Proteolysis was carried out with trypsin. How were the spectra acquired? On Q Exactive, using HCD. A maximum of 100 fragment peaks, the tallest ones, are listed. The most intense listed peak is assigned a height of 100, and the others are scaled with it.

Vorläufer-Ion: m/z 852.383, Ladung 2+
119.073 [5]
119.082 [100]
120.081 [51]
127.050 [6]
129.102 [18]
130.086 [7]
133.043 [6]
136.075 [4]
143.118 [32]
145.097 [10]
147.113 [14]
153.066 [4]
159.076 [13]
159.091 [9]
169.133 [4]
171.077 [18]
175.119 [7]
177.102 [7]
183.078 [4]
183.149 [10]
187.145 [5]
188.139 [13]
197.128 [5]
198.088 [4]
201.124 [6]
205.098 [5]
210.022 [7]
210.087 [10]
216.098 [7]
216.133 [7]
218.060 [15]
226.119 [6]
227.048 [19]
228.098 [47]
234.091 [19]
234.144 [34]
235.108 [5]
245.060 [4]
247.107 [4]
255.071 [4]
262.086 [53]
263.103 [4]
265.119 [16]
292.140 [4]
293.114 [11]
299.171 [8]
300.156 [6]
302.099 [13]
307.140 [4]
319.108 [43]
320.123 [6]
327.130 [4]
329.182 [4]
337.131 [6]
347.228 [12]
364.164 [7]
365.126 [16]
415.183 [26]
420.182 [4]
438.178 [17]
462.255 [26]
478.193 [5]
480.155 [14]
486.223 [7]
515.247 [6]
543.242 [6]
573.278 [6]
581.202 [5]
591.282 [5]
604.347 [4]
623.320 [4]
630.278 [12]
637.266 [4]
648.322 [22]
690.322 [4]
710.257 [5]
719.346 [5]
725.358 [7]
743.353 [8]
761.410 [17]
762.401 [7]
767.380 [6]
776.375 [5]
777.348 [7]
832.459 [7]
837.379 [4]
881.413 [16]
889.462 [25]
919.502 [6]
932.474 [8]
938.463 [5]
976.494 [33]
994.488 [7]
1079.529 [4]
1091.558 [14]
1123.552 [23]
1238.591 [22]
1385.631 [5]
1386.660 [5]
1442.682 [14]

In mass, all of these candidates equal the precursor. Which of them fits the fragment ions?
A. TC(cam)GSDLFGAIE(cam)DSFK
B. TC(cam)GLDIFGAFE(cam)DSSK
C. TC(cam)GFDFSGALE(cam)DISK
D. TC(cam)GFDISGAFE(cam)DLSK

TC(cam)GFDFSGALE(cam)DISK (C). Compare the matched b and y ions: 5 for A, 6 for B, 14 for C and 12 for D.

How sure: 85%
Assignments:
immonium F 120.081
y1-H2O 129.102
y1-NH3 130.086
immonium C(cam) 133.043
y1 147.113
int SGA-H2O 198.088
int SGA 216.098
y2-H2O 216.133
a2 234.091
y2 234.144
b2 262.086
b3 319.108
int GFD 320.123
int SGAL 329.182
y3 347.228
int C(cam)GF 365.126
int LE(cam)D 415.183
y4 462.255
int C(cam)GFD 480.155
int ALE(cam)D 486.223
b5 581.202
y5 648.322
b6-H2O 710.257
y6 761.410
y8 889.462
y9 976.494
y10 1123.552
y11 1238.591
y13 1442.682